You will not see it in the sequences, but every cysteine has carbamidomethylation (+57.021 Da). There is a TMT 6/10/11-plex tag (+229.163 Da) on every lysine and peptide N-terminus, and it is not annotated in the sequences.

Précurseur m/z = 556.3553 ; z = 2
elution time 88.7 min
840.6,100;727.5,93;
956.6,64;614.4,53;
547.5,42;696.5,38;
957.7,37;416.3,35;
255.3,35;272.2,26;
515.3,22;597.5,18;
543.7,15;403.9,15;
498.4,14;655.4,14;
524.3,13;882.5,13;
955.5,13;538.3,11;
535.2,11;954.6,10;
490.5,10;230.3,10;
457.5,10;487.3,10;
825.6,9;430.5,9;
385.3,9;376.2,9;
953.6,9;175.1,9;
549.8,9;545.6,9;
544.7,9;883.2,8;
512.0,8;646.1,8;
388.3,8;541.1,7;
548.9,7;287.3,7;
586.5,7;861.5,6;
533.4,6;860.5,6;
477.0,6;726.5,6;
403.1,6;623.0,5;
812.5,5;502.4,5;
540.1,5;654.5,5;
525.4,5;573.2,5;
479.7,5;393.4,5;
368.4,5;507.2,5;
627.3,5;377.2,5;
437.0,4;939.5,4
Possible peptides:
  GEVVLIPR 99%
Mods: only the fixed ones | Formula: C48[13C]4H91N12[15N]O13 | Theoretical neutral mass: 1110.6964 Da | Precursor mass error: -0.3 ppm | Bonds covered: 7 of 7 | Organism: Paratrimastix pyriformis | Observed mass: 1110.696 Da
What each peak is: b6 = 840.6, b5 = 727.5, b4 = 614.4, precursor-H2O 2+ = 547.5, y6 = 696.5, b2 = 416.3, y2 = 272.2, b3 = 515.3, y5 = 597.5, y4 = 498.4, a3 = 487.3, y7 = 825.6, y3 = 385.3, y1 = 175.1, a2 = 388.3, b1 = 287.3, a4 = 586.5

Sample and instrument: The sample was taken from Paratrimastix pyriformis. Enzyme used for proteolysis: trypsin. Acquisition details: instrument Orbitrap Fusion, fragmentation CID. Low-resolution MS/MS; allow 0.5 m/z on fragment masses.